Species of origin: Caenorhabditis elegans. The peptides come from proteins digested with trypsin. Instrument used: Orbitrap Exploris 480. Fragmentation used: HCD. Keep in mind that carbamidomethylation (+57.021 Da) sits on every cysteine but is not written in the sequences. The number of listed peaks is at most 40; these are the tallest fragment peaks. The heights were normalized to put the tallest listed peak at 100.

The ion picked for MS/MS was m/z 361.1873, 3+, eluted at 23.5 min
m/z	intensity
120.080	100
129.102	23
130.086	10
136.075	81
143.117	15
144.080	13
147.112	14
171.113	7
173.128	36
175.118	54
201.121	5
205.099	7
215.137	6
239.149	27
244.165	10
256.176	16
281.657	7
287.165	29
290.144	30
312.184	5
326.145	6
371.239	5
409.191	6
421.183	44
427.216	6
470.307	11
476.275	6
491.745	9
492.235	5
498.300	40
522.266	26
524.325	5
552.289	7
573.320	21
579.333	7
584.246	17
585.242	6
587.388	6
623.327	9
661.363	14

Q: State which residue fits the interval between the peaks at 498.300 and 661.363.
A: The gap comes to 163.063. The residue that fits is tyrosine (Y), residue mass 163.063.

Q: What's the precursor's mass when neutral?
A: Neutral mass = 3 × (m/z − 1.00728) = 1080.540 Da.

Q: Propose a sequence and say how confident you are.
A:
* VRIEYMDR (99%)

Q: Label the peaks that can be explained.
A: {"y1 +R": 175.12, "y2 +D": 290.14, "y3 +M": 421.18, "y4 +Y": 584.25, "b2 +VR": 256.18, "b4 +IE": 498.30, "b5 +Y": 661.36, "b2-NH3": 239.15, "b2-NH3^2": 120.08, "a4": 470.31, "imm Y": 136.08}

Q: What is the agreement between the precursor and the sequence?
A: From the calculated m/z, 361.1868, an error of +1.3 ppm follows.

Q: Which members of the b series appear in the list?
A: b2, b4 and b5.

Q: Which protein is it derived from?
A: Ubiquitin thioesterase otubain-like (otub-1, Q9XVR6), residues 229 to 236.